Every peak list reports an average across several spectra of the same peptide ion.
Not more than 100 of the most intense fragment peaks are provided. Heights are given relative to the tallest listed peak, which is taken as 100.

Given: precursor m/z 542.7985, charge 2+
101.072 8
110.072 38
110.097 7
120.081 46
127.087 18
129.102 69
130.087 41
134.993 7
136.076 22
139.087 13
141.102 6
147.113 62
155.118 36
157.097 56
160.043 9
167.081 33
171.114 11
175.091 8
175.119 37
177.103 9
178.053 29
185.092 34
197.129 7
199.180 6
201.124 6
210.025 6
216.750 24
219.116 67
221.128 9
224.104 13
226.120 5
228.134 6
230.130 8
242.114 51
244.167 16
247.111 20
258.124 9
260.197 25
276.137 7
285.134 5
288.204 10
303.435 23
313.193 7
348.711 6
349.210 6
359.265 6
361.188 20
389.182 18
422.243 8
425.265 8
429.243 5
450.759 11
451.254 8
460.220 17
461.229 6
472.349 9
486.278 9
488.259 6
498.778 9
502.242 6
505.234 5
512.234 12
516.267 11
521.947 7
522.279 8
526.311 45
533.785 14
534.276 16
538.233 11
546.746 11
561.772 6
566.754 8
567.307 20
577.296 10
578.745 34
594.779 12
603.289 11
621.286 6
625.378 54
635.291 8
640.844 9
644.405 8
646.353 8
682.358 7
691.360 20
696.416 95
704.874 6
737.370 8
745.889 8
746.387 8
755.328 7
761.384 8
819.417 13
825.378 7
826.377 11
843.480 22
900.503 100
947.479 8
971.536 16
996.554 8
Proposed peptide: [Acetyl]-AAGFAVTHIR
Match confidence: 0.99
Mods: acetylation on the N-terminus; Molecular formula: C49H77N15O13; Theoretical neutral mass: 1083.5825 Da; Explained intensity: 48%; Backbone bonds with an ion: 9 of 9; Order not fixed by the main ion series: none
Peak annotations: 175.119 is y1 +R, 288.204 is y2 +I, 425.265 is y3 +H, 526.311 is y4 +T, 625.378 is y5 +V, 313.193 is y5²⁺, 696.416 is y6 +A, 348.711 is y6²⁺, 843.480 is y7 +F, 422.243 is y7²⁺, 900.503 is y8 +G, 450.759 is y8²⁺, 971.536 is y9 +A, 486.278 is y9²⁺, 185.092 is b2 +[Acetyl]-AA, 242.114 is b3 +G, 389.182 is b4 +F, 460.220 is b5 +A, 167.081 is b2-H2O, 224.104 is b3-H2O, 157.097 is a2, 361.188 is a4, 171.114 is AV internal, 201.124 is VT internal, 219.116 is FA internal, 276.137 is AGF internal, 110.072 is imm(H), 120.081 is imm(F), 451.254 is y8²⁺ 13C, 461.229 is b5 13C

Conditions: Origin (species): Escherichia coli. Spectra were acquired by HCD fragmentation.